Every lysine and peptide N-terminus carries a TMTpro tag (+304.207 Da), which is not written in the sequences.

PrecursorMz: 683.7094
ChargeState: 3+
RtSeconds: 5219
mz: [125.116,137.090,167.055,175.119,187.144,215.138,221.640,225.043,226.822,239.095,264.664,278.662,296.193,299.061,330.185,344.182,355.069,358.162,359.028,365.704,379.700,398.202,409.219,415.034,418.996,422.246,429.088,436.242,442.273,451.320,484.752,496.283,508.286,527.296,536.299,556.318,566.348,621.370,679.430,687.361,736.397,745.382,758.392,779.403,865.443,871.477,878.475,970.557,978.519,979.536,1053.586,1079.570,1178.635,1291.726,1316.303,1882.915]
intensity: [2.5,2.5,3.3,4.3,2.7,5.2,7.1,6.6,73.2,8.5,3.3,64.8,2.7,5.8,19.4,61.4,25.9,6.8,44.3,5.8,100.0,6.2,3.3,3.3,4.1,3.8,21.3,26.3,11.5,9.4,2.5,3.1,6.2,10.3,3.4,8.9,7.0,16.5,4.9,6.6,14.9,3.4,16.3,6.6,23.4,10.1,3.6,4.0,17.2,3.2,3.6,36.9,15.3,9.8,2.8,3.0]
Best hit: HNMALVTIEDLVAYR
ID confidence: 99%
Calculated mass: 2048.1049 Da; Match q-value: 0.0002; Measured neutral mass: 2048.106 Da
Peaks accounted for:
175.119: y1
187.144: int(TI-CO)
215.138: int(TI)
221.640: b1 2+
278.662: b2 2+
344.182: b3 2+
358.162: int(IED)
379.700: b4 2+
409.219: y3
436.242: b5 2+
442.273: b1
508.286: y4
527.296: b7-H2O 2+
536.299: b7 2+
556.318: b2
621.370: y5
687.361: b3
736.397: y6
758.392: b4
865.443: y7
871.477: b5
978.519: y8
1053.586: b7-H2O
1079.570: y9
1178.635: y10
1291.726: y11

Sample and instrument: The peptides come from proteins digested with trypsin. Instrument: Orbitrap Fusion Lumos.